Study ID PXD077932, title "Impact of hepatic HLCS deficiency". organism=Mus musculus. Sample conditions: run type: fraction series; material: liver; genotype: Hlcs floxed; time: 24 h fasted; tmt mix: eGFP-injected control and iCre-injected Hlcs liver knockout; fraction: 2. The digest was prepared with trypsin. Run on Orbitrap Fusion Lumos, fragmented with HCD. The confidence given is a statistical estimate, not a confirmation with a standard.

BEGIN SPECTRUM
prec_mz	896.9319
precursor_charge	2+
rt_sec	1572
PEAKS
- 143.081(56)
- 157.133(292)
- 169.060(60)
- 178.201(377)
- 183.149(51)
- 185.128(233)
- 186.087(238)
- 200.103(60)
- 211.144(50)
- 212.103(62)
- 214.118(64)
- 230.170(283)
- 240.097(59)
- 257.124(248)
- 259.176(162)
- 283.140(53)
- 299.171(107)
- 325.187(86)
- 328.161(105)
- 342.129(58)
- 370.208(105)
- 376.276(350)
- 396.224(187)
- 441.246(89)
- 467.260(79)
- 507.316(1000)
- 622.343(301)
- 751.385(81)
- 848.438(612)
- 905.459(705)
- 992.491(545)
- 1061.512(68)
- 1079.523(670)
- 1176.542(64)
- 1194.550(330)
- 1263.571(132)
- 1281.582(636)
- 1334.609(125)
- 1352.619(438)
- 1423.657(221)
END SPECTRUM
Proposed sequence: ALGQAASDSSGPEDMK(+229.16)
Confidence in the match: secure, 99%
Modifications: a TMT 6/10/11-plex tag on K16; Formula: C70[13C]4H122N19[15N]O29S; Mass error: -1.1 ppm; Matched intensity: 86%; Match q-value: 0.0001; Species: Mus musculus; Measured neutral mass: 1791.849 Da; Order taken from the database: A1-L2, G3-Q4
Peak assignments:
* 143.08 = int AA
* 157.13 = a2
* 185.13 = b2
* 186.09 = int GQ
* 200.10 = int QA
* 230.17 = whole tag
* 257.12 = int GQA
* 299.17 = int LGQ
* 328.16 = int GQAA
* 342.13 = int PED
* 370.21 = b4
* 376.28 = y1
* 441.25 = b5
* 507.32 = y2
* 622.34 = y3
* 751.39 = y4
* 848.44 = y5
* 905.46 = y6
* 992.49 = y7
* 1061.51 = y8-18
* 1079.52 = y8
* 1176.54 = y9-18
* 1194.55 = y9
* 1263.57 = y10-18
* 1281.58 = y10
* 1334.61 = y11-18
* 1352.62 = y11
* 1423.66 = y12